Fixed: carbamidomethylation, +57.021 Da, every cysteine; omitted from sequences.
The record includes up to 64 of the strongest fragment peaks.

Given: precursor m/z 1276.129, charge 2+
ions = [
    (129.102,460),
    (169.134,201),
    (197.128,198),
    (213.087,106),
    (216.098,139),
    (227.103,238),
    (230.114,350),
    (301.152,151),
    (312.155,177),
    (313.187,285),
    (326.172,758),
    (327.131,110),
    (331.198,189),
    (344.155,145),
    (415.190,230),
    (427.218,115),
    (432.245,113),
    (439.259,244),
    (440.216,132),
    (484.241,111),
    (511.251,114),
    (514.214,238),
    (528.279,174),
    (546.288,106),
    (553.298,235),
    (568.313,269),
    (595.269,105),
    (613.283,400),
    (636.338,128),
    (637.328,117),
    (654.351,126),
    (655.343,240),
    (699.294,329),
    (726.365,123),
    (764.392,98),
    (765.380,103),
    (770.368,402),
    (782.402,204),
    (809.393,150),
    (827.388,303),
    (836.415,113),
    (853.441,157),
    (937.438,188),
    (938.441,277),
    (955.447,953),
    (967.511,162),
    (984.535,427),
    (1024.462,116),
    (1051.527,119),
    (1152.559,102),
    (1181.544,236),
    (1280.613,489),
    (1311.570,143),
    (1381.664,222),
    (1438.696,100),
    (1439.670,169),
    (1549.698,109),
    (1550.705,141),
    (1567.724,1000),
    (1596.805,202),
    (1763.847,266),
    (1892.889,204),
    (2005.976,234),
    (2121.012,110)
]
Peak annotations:
y3 +QAL	331.198
y4 +T	432.245
y5 +N	546.288
y9	984.535
y15	1596.805
b6	568.313
b7 +S	655.343
b8 +N(+0.98)	770.368
b9 +G	827.388
b10 +Q	955.447
b12 +PE	1181.544
b13 +V	1280.613
b14 +T	1381.664
b16 +GE	1567.724
b18 +PV	1763.847
b19 +E	1892.889
b20 +L	2005.976
y3-H2O	313.187
y5-H2O	528.279
y9-NH3	967.511
b7-H2O	637.328
b10-H2O	937.438
b16-NH3	1550.705
b19-NH3++	938.441
int(PV-CO)	169.134
int(PV)	197.128
int(PD)	213.087
int(NT)	216.098
int(PE)	227.103
int(TQ)	230.114
int(TQA)	301.152
int(PDV)	312.155
int(PEV)	326.172
int(NTQ)	344.155
int(PEVT)	427.218
int(PEVTG)	484.241
int(PDVSN(+0.98))	514.214
int(PVELN)	553.298
int(PEVTGE)	613.283
int(PVELNT)	654.351
Candidate sequences: {"GAKPDVSN(+0.98)GQPEVTGEPVELNTQAL": "firm, 99%"}
Cleavages seen: 14 of 24
Source protein: Lens fiber major intrinsic protein (MIP, P30301)
Taxon: Homo sapiens
Measured neutral mass: 2550.243 Da
Stretches of unproven order: G1-V6, P11-E12, G15-E16, P17-V18, Q23-L25

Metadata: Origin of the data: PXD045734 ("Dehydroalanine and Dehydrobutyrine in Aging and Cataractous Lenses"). The sample was sourced from Homo sapiens. The peptides come from proteins digested with trypsin. Mass spectrometer: Q Exactive. Fragmentation method: HCD.